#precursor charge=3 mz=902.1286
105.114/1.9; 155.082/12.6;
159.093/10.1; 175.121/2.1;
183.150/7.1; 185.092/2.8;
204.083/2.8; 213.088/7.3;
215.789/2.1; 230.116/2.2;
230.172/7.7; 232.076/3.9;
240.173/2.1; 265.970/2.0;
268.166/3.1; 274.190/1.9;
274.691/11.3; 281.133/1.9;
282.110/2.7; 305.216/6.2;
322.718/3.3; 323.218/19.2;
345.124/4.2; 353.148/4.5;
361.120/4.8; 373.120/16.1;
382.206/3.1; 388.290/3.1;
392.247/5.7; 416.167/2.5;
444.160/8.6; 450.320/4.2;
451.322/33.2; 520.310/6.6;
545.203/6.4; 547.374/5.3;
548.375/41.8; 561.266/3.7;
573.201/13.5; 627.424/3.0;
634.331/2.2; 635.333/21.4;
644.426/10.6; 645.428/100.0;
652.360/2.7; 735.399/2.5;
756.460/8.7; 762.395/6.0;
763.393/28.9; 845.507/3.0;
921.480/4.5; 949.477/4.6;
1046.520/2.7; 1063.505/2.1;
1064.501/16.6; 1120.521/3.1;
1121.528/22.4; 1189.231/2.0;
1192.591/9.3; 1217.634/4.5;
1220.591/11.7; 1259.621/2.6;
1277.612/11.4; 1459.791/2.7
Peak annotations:
| m/z | ion |
|---|---|
| 155.082 | int GP |
| 159.093 | W immonium |
| 185.092 | int PD-CO |
| 204.083 | int C[Carbamidomethyl]A-CO |
| 213.088 | int PD |
| 232.076 | int C[Carbamidomethyl]A |
| 268.166 | int GPL |
| 274.691 | y2^2 |
| 305.216 | intact tag |
| 323.218 | y3^2 |
| 361.120 | int C[Carbamidomethyl]AE |
| 373.120 | int PDC[Carbamidomethyl] |
| 392.247 | b1 |
| 444.160 | int PDC[Carbamidomethyl]A |
| 451.322 | y1 |
| 520.310 | b2 |
| 545.203 | int DQWD |
| 548.375 | y2 |
| 573.201 | int PDC[Carbamidomethyl]AE |
| 635.333 | b3 |
| 645.428 | y3 |
| 735.399 | a4 |
| 756.460 | y4-H2O |
| 763.393 | b4 |
| 845.507 | y5 |
| 921.480 | a5 |
| 949.477 | b5 |
| 1064.501 | b6 |
| 1121.528 | b7 |
| 1192.591 | a8 |
| 1220.591 | b8 |
| 1277.612 | b9 |
Best hit: [TMTpro]-SQDQWDGVGPLPDC[Carbamidomethyl]AEPPK[TMTpro]
Match confidence: 0.99
Other possibilities: none found
Modifications: a TMTpro tag on the N-terminus, carbamidomethylation on C14 and a TMTpro tag on K19; Calculated mass: 2703.3460 Da; Explained intensity: 80%; From protein: Catenin delta-2 (Ctnnd2, O35927); Species: Mus musculus; Order not shown by the fragments: P10-C14, A15-E16

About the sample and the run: The sample analysed here came from Mus musculus. The sample: material: medial prefrontal cortex. Digestion of the proteins employed trypsin. Run on Orbitrap Fusion Lumos.